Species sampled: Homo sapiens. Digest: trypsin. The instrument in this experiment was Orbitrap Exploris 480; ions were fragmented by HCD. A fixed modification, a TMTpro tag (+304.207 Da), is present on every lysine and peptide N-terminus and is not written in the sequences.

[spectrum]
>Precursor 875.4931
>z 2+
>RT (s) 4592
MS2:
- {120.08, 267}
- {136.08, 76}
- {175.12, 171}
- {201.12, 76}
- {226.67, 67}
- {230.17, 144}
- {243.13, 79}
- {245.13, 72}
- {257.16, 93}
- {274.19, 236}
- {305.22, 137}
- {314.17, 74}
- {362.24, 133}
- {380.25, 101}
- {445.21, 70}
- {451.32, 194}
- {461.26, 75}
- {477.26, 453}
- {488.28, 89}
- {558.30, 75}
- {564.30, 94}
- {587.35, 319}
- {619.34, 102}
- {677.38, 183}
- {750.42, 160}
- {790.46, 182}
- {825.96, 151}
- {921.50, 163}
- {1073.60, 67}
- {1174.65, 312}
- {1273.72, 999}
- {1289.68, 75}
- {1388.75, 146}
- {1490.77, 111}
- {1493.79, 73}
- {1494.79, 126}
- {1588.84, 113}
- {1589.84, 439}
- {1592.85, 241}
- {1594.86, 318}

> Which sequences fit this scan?
GN[Deamidated]SIIMLEALERV
Estimated confidence: 0.99

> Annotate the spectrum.
274.19 [y2]; 587.35 [y5]; 1073.60 [y9]; 1273.72 [y11]; 1388.75 [y12]; 362.24 [b1]; 477.26 [b2]; 564.30 [b3]; 677.38 [b4]; 790.46 [b5]; 921.50 [b6]; 257.16 [y2-NH3]; 201.12 [internal SI]; 243.13 [internal LE]; 245.13 [internal IM]; 314.17 [internal LEA]; 445.21 [internal MLEA]; 305.22 [intact tag]